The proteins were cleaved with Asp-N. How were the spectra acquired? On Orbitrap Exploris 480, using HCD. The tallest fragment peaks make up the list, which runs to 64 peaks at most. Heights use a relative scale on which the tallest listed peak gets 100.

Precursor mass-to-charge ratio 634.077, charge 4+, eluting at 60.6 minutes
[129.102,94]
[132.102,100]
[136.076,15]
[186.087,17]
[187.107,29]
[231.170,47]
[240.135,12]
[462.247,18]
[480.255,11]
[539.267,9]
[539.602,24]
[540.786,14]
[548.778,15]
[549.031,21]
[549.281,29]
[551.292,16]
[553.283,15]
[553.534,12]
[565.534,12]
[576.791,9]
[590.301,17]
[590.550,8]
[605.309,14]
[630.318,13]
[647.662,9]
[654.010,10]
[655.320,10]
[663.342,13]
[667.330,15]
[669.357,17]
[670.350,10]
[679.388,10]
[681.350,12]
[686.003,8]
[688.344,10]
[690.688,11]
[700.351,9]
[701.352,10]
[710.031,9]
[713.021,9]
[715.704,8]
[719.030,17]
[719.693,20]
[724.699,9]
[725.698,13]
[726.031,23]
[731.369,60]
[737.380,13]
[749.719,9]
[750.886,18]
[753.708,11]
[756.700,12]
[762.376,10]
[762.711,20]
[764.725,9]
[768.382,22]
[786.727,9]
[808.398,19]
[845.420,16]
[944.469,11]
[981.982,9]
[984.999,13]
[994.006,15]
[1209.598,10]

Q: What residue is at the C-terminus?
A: Leucine or isoleucine (L/I).

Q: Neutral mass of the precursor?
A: Evaluating 4 × (m/z − 1.00728) gives 2532.279 Da.

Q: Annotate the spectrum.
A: y1 (132.102), y2 (231.170), b4 (480.255), b5 (551.292), b6 (679.388), b9^2 (540.786), b10 (1209.598), b10^2 (605.309), b11^2 (669.357), b12^2 (750.886), b13^2 (808.398), b13^3 (539.267), b16^2 (944.469), b17^2 (994.006), b19^3 (725.698), b20^3 (768.382), b4-18 (462.247), b17-18^2 (984.999), a2 (187.107), immonium Y (136.076), b19^3 iso1 (726.031)

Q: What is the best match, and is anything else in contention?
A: DVKHAKQC[+57.0215]IEKYN[+0.9840]GKSVMGQVL [95%]

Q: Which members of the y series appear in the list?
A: y1 and y2.

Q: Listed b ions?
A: b4, b5, b6, b9, b10, b11, b12, b13, b16, b17, b19 and b20.

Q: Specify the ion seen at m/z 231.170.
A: The m/z 231.170 peak is y2, meaning the last 2 residues (VL), charge 1+.